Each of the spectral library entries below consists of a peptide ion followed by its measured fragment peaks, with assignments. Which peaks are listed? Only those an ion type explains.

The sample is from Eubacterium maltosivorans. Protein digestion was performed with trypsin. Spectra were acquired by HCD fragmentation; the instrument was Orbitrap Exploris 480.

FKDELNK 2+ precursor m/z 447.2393
120.081 435 immonium F
129.102 999 y1-H2O
130.086 51 y1-NH3
147.113 110 y1
244.130 79 y2-NH3
245.077 91 int(DE)
261.156 140 y2
276.170 97 b2
358.163 48 int(DEL)
365.192 127 y6-NH3²⁺
373.705 195 y6²⁺
374.239 65 y3
391.196 47 b3
438.727 33 parent-NH3²⁺
472.204 26 int(DELN)
486.258 27 y4-NH3
503.278 92 y4
601.281 67 y5-NH3
618.308 641 y5
633.326 24 b5
729.381 38 y6-NH3
746.405 215 y6
ID confidence: almost certain

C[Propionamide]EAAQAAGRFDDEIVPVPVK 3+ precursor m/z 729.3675
129.102 83 y1-H2O
130.086 47 y1-NH3
147.058 273 a1
147.113 195 y1
169.133 184 int(VP-CO)
197.127 174 int(VP)
246.180 45 y2
276.101 393 a2
304.096 430 b2
325.222 36 y3-H2O
343.233 999 y3
375.132 459 b3
393.248 32 int(VPVP)
446.169 103 b4
539.354 451 y5
574.232 42 b5
638.423 105 y6
645.270 40 b6
718.297 80 b13²⁺
723.700 41 parent-NH3³⁺
735.896 60 y13²⁺
736.399 66 y13²⁺+i
771.422 149 y14²⁺
774.841 34 b14²⁺
806.935 250 y15²⁺
862.447 58 y16-NH3²⁺
862.955 97 y16-NH3²⁺+i
870.969 284 y16²⁺
880.553 65 y8
906.489 272 y17²⁺
906.985 358 y17²⁺+i
942.004 585 y18²⁺
995.572 38 y9
1006.528 125 y19²⁺
ID confidence: highly likely

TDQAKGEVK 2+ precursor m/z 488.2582
101.071 533 immonium Q
129.102 760 y1-H2O
130.086 606 y1-NH3
147.113 999 y1
189.089 388 a2
217.081 565 b2
246.181 851 y2
371.214 654 y7-H2O²⁺
371.710 641 y7-NH3²⁺
380.219 548 y7²⁺
432.244 527 y4
437.735 721 y8²⁺
560.335 324 y5
631.379 817 y6
730.330 836 b7
742.405 456 y7-NH3
759.429 501 y7
874.454 346 y8
ID confidence: almost certain

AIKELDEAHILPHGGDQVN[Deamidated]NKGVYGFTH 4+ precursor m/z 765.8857
110.071 558 immonium H
156.076 999 y1
157.133 644 a2
185.128 185 b2
235.119 139 int(PH)
257.123 376 y2
442.264 236 b4
454.740 128 y8²⁺
461.215 171 y4
504.261 706 b9²⁺
511.754 257 y9²⁺
560.806 406 b10²⁺
608.979 104 b17³⁺
609.945 209 y17³⁺
617.343 150 b11²⁺
624.279 270 y5
719.852 343 y26⁴⁺
720.106 539 y26⁴⁺+i
720.358 357 y26⁴⁺+2i
723.354 100 y6
761.377 111 parent-H2O⁴⁺
780.368 636 y7
797.365 172 y15²⁺
836.069 169 y23³⁺
865.904 162 y16²⁺
870.461 150 b8
873.758 216 y24³⁺
905.420 151 y17-H2O²⁺
908.455 112 y8
914.426 681 y17²⁺
916.778 346 y25³⁺
959.478 408 y26³⁺
962.484 130 b18²⁺
970.958 174 y18²⁺
1007.508 101 b9
1020.020 196 b19²⁺
1022.505 152 y9
1027.522 131 y19²⁺
1137.536 106 y10
1233.687 199 b11
ID confidence: almost certain

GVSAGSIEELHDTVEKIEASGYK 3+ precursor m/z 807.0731
129.102 918 a2
131.082 103 int(SA-CO)
157.097 325 b2
159.078 159 int(SA)
226.119 243 b3-H2O
244.128 230 b3
297.156 197 b4-H2O
654.307 133 y6
726.033 105 y20³⁺
755.042 325 y21³⁺
795.408 194 y14²⁺
895.473 116 y8
915.946 127 y16-NH3²⁺
924.457 440 y16²⁺
980.995 378 y17²⁺
1024.511 329 y9
1044.013 159 y19-H2O²⁺
1053.017 999 y19²⁺
1088.540 396 y20²⁺
1123.055 107 y21-H2O²⁺
1123.560 178 y21-NH3²⁺
1132.044 742 y21²⁺
1339.692 122 y12
ID confidence: almost certain

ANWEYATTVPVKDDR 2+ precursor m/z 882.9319
159.092 474 immonium W
186.088 236 b2
290.147 189 y2
501.203 168 b4
729.388 999 y6
828.454 207 y7
929.508 328 y8
1030.557 562 y9
1101.586 707 y10
1264.643 739 y11
1393.690 427 y12
ID confidence: almost certain